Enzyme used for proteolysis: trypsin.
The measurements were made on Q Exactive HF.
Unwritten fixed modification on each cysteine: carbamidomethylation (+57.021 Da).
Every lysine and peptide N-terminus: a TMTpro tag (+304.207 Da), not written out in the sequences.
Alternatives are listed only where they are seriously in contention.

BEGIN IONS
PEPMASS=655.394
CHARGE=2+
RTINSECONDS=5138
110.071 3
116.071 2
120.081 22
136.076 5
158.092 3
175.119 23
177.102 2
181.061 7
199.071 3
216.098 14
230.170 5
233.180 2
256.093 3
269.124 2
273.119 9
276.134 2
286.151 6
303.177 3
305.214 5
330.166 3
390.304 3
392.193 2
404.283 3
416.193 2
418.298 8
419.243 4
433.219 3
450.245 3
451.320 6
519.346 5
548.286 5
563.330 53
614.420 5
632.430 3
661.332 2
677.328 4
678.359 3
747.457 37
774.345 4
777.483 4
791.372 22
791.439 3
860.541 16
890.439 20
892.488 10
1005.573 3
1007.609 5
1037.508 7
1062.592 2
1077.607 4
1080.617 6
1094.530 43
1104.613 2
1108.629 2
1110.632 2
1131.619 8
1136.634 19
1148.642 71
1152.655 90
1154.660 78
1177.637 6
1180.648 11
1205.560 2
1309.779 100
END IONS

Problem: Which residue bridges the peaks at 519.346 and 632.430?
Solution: The step is 113.084; leucine or isoleucine (L/I) has residue mass 113.084 and matches it.

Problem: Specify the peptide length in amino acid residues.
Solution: Residue count: 8.

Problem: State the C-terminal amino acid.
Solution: Arginine (R)

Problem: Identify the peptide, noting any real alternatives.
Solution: LTLDLFQR, 99%

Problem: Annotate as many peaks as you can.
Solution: {"immonium F": 120.08, "y(1)-NH3": 158.09, "y(1)": 175.12, "y(2)-NH3": 286.15, "y(2)": 303.18, "intact tag": 305.21, "int TLD": 330.17, "a(1)": 390.30, "b(1)": 418.30, "y(3)-NH3": 433.22, "y(3)": 450.25, "b(2)": 519.35, "y(4)": 563.33, "b(3)-H2O": 614.42, "b(3)": 632.43, "y(5)-NH3": 661.33, "y(5)": 678.36, "b(4)": 747.46, "y(6)": 791.44, "b(5)": 860.54, "y(7)": 892.49, "b(6)": 1007.61, "prec": 1309.78}

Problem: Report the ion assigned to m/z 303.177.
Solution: The ion y(2) accounts for m/z 303.177: the last 2 residues (QR), charge 1+.